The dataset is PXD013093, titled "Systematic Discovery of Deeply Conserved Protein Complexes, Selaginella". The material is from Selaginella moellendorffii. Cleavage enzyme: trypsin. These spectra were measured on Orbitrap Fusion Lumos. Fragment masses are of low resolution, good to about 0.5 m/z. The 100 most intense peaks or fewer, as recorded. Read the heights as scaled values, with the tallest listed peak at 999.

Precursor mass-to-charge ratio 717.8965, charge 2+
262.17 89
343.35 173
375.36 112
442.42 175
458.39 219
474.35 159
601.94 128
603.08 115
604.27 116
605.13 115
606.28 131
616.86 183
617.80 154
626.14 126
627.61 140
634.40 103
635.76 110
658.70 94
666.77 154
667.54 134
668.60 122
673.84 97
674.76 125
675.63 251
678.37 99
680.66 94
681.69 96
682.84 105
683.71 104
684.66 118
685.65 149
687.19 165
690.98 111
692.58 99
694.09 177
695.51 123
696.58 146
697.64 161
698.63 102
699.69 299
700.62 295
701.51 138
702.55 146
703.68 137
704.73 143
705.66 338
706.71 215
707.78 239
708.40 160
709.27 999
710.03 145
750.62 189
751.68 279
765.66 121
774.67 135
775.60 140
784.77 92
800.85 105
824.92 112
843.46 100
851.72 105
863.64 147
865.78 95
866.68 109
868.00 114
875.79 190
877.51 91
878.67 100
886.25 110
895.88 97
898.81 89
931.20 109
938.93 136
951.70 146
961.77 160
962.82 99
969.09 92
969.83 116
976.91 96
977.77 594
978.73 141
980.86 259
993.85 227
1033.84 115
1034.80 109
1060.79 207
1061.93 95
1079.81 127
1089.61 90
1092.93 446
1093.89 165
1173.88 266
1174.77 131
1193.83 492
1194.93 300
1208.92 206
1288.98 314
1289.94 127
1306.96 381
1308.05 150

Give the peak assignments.
y3 +IDK = 375.36; y4 +V = 474.35; y6 +FE = 750.62; y7 +L = 863.64; y8 +N = 977.77; y9 +D = 1092.93; y10 +T = 1193.83; y11 +L = 1306.96; b3 +KLT = 343.35; b4 +D = 458.39; b6 +NL = 685.65; b8 +FE = 961.77; b9 +V = 1060.79; b10 +I = 1173.88; b11 +D = 1288.98; prec-18^2+ = 709.27; b8 isotope = 962.82; y8 isotope = 978.73; b9 isotope = 1061.93; y9 isotope = 1093.89; b10 isotope = 1174.77; y10 isotope = 1194.93; b11 isotope = 1289.94; y11 isotope = 1308.05

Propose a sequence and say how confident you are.
KLTDNLFEVIDK [confident]

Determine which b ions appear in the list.
b3, b4, b6, b8, b9, b10 and b11.

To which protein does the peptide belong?
Oxygen-evolving enhancer protein 3 (SELMODRAFT_106248, D8S1M9), residues 123 to 134.

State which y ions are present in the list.
y3, y4, y6, y7, y8, y9, y10 and y11.

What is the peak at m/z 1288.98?
Identity of m/z 1288.98: b11 - the first 11 residues (KLTDNLFEVID), charge 1+.